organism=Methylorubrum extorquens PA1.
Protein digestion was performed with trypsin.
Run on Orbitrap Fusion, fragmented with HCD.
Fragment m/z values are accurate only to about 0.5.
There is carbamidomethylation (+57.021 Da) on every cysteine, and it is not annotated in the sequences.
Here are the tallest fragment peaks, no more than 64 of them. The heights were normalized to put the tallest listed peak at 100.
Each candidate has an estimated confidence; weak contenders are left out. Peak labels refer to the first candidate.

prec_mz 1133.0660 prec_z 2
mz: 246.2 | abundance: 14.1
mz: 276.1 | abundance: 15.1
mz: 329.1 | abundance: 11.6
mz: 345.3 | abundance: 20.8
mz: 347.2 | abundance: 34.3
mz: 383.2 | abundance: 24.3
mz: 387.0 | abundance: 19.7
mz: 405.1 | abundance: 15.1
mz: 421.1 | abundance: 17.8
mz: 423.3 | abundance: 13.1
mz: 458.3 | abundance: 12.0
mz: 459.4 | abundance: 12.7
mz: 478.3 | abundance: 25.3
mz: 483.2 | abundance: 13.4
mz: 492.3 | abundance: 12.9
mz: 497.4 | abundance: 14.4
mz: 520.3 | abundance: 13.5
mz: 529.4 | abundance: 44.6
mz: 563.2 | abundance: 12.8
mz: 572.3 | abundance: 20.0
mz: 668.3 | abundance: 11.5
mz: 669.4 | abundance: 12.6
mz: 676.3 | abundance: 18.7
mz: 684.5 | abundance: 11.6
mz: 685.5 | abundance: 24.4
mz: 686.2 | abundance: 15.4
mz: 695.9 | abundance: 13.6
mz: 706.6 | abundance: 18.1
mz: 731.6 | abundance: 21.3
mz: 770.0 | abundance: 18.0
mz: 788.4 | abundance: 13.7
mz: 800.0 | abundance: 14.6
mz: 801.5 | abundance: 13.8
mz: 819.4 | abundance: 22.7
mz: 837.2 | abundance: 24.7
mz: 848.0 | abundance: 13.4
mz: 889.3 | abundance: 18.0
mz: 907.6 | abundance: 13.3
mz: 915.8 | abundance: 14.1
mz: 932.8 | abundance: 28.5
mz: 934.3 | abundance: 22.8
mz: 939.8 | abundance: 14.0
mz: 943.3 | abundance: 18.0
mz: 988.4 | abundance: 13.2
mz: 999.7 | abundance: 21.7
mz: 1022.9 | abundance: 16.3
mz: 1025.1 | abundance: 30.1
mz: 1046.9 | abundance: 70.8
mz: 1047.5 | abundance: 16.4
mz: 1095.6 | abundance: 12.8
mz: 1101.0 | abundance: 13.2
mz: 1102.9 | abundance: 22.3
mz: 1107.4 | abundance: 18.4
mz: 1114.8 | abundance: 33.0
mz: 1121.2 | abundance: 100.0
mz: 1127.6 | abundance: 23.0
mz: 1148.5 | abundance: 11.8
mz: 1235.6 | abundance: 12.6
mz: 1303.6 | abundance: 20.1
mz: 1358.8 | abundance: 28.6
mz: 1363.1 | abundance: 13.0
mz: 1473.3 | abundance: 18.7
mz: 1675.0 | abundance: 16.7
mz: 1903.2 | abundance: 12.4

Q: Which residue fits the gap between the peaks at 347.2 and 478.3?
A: Between the peaks lies a gap of 131.1, matching methionine (M), for which the residue mass is 131.0.

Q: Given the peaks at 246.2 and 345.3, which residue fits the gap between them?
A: Gap 99.1: valine (V), residue mass 99.1.

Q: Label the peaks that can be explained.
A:
246.2,y2
345.3,y3
458.3,y4
529.4,y5
685.5,y7
999.7,y11
1358.8,y15
1675.0,y18
347.2,b3
478.3,b4
889.3,b8-18
1148.5,b11-17
563.2,a5

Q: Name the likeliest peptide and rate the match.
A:
1) VSCMLDSNGSNTTAAAGVALVVK (99%)

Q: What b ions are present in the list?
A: b3 and b4.